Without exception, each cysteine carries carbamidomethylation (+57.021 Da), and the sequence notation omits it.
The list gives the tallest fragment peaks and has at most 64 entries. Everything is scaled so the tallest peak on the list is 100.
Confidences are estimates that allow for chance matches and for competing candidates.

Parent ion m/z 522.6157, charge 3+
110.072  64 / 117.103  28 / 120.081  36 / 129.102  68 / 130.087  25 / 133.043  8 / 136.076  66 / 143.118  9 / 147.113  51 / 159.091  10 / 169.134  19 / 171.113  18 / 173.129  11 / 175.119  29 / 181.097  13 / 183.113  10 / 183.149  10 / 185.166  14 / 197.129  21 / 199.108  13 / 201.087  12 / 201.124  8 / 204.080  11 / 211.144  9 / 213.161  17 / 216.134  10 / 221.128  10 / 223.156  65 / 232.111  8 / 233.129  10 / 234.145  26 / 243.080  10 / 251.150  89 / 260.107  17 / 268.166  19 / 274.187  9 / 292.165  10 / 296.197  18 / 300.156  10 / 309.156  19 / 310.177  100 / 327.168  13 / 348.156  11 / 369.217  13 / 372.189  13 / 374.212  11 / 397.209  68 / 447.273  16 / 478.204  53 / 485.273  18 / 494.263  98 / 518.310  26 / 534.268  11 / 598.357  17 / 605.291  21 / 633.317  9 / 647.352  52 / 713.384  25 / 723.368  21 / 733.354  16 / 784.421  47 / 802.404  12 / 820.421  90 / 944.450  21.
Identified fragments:
| m/z | ion |
|---|---|
| 147.113 | y1 |
| 234.145 | y2 |
| 397.209 | y3 |
| 199.108 | y3++ |
| 494.263 | y4 |
| 723.368 | y6 |
| 820.421 | y7 |
| 251.150 | b2 |
| 447.273 | b4 |
| 518.310 | b5 |
| 647.352 | b6 |
| 129.102 | y1-H2O |
| 130.087 | y1-NH3 |
| 216.134 | y2-H2O |
| 605.291 | y5-NH3 |
| 802.404 | y7-H2O |
| 223.156 | a2 |
| 143.118 | int(VA-CO) |
| 169.134 | int(PV-CO) |
| 171.113 | int(VA) |
| 183.149 | int(IP-CO) |
| 197.129 | int(PV) |
| 201.087 | int(AE) |
| 211.144 | int(IP) |
| 268.166 | int(PVA) |
| 300.156 | int(VAE) |
| 309.156 | int(PTQ-H2O) |
| 327.168 | int(PTQ) |
| 348.156 | int(PYS) |
| 110.072 | H immonium |
| 136.076 | Y immonium |
Ranking:
  HIPVAEVPTQPYSK - confident, 99%
PTMs: none
Calculated mass: 1564.8249 Da
Bond coverage: 10 of 13
Order taken from the database: H1-I2, P3-V4, T9-Q10

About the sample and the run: Organisms in this study: Spodoptera frugiperda and Trichoplusia ni. The sample: strain: Sf21; material: cells; extract: tryptic peptides, high pH reversed-phase prefractionated; method: MaxQuant Andromeda peak list, HCD FTMS. Peptides were produced with trypsin as the protease. Processing: isotope clusters collapsed and converted to charge 1; other peaks left as measured.